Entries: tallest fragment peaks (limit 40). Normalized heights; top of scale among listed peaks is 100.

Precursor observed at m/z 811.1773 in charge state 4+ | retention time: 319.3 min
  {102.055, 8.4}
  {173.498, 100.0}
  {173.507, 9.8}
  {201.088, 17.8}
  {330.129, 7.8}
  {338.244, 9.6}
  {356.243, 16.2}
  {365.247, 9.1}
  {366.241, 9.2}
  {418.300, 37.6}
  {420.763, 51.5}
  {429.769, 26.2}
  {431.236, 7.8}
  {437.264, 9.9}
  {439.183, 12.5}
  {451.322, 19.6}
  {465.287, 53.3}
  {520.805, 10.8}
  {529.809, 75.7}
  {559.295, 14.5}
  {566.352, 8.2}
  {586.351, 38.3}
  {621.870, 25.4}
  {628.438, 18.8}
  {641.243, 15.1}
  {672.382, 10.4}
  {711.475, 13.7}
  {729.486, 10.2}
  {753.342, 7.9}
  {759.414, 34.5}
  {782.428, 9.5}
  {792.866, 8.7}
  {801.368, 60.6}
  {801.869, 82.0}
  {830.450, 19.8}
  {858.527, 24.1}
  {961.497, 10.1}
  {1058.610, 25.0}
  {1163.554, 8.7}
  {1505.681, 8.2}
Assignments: 431.236 is y3, 559.295 is y4, 672.382 is y5, 759.414 is y6, 830.450 is y7, 961.497 is y8, 1163.554 is y10, 801.368 is y14^2+, 418.300 is b1, 628.438 is b3, 729.486 is b4, 858.527 is b5, 1058.610 is b7, 711.475 is b4-H2O, 330.129 is int. EAE, 439.183 is int. PPED, 641.243 is int. PPEDSD, 102.055 is imm(E), 801.869 is y14^2+ iso1
Interpretation: (+304.21)-LPLTEAELALIATPPEDSDMASLQQQR
Assignment confidence: very high
Modifications: a TMTpro tag on the N-terminus
Elemental formula: C134[13C]7H234N34[15N]2O48S
Error: -2.2 ppm
Intensity explained: 45%
Cleavages seen: 13 of 26
Source protein: Perilipin-3 (Plin3, Q9DBG5)
Neutral mass: 3240.680 Da
Order not shown by the fragments: P2-L3, A6-E7, L8-T13, P14-D17, S18-D19, Q25-R27

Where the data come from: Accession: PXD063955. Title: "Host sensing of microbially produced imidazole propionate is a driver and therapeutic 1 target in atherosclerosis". Organism(s): Mus musculus. The protease used was trypsin. Spectra were recorded on Orbitrap Fusion using HCD fragmentation.